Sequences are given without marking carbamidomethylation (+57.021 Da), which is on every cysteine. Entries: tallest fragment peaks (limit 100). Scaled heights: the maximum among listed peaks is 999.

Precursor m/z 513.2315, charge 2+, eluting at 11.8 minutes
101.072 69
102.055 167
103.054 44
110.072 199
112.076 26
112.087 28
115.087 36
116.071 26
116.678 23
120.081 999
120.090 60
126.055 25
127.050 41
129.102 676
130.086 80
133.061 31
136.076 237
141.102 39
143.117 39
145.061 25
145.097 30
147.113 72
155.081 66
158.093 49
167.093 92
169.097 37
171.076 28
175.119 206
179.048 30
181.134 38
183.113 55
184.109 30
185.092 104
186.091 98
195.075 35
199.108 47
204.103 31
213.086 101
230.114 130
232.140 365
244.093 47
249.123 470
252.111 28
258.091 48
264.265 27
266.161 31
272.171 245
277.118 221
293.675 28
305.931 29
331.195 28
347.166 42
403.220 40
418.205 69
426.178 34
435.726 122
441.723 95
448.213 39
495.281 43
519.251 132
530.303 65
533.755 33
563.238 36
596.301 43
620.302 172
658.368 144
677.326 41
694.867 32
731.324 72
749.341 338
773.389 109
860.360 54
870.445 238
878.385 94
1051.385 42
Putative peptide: FEETTADGR
Assignment confidence: 99%
PTMs: none | Theoretical neutral mass: 1024.4462 Da | Precursor error: +2.2 ppm | Cleavages seen: 8 of 8 | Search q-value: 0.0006 | Source protein: Fatty acid-binding protein, epidermal (PAL_GLEAN10019396, L5JSZ7) | Location: 44-52 | Taxon: Pteropus alecto
Explained peaks:
102.06,Imm-E
112.09,Imm-R-NH3
120.08,Imm-F
158.09,y1-NH3
175.12,y1
232.14,y2
244.09,int(ADG)
249.12,a2
277.12,b2
347.17,y3
418.21,y4
519.25,y5
620.30,y6
731.32,y7-H2O
749.34,y7
878.39,y8

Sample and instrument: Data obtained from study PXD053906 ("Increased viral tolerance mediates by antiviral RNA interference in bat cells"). The analysed material came from Pteropus alecto. The sample: strain: PaKi (bat kidney cell line); material: cell lysate immunoprecipitate; treatment: Sindbis virus (SINV-GFP) infection; dose: MOI 0.5; time: 24 h post infection; extract: J2 anti-dsRNA antibody pull-down. Digest: trypsin. Spectra from Q Exactive HF, fragmentation method HCD.